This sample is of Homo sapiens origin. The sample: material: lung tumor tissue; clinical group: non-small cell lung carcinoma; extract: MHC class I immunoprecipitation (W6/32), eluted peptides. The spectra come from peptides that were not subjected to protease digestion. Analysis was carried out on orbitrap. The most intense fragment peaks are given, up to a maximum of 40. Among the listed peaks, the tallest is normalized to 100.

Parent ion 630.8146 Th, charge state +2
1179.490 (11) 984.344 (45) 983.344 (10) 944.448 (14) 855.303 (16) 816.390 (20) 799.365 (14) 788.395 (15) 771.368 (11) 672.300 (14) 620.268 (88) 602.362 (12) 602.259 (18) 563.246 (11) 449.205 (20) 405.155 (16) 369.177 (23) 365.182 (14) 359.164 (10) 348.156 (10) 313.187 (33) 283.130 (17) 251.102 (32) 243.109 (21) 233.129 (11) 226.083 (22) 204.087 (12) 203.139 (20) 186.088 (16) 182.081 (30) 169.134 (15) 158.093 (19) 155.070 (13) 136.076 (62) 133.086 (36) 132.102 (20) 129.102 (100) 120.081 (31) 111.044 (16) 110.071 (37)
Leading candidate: SPYTNGPVQNAL
ID confidence: 99%
Close rivals: none
Mods: none
Calculated monoisotopic mass: 1259.6146 Da
Precursor mass error: +0.0 ppm
Backbone bonds with an ion: 8 of 11
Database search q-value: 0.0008
Organism: Homo sapiens
Observed mass: 1259.615 Da
Stretches of unproven order: S1-Y3, P7-V8
What each peak is: 132.10 -> y1, 136.08 -> immonium Y, 203.14 -> y2, 348.16 -> b3, 449.21 -> b4, 563.25 -> b5, 602.26 -> b6-H2O, 620.27 -> b6, 788.40 -> a8, 799.37 -> b8-NH3, 816.39 -> b8, 944.45 -> b9